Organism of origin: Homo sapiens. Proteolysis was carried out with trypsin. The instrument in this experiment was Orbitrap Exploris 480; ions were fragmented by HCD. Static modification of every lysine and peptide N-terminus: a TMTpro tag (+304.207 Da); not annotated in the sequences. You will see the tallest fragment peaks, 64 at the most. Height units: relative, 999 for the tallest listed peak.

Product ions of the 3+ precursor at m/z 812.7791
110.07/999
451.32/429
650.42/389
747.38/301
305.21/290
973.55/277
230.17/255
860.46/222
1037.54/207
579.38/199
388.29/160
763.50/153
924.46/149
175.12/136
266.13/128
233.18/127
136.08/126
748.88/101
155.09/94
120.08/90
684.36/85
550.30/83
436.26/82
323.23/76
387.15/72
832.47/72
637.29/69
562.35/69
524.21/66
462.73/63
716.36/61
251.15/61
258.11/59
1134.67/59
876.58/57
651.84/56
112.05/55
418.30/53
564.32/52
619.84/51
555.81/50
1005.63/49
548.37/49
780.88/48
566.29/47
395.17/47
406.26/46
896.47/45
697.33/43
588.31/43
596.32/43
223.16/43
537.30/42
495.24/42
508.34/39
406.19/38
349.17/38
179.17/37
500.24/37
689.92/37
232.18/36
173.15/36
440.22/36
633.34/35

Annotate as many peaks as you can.
451.32 (y1 +K); 579.38 (y2 +Q); 650.42 (y3 +A); 763.50 (y4 +I); 876.58 (y5 +L); 1005.63 (y6 +E); 1134.67 (y7 +E); 436.26 (b1 +M); 550.30 (b2 +N); 697.33 (b3 +M[Oxidation]); 924.46 (b5 +NI); 1037.54 (b6 +L); 651.84 (b8++ +HQ); 716.36 (b9++ +E); 780.88 (b10++ +E); 562.35 (y2-NH3); 633.34 (b3-CH4SO); 747.38 (b4-CH4SO); 860.46 (b5-CH4SO); 973.55 (b6-CH4SO); 896.47 (a5); 223.16 (int LH-CO); 251.15 (int LH); 258.11 (int QE); 266.13 (int HQ); 387.15 (int QEE); 395.17 (int HQE); 500.24 (int QEEL); 524.21 (int HQEE); 110.07 (immonium H); 305.21 (tag ion)

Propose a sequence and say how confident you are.
MNM[Oxidation]NILHQEELIAQK
P(correct): 0.95

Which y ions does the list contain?
y1, y2, y3, y4, y5, y6 and y7.

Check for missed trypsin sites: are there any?
None.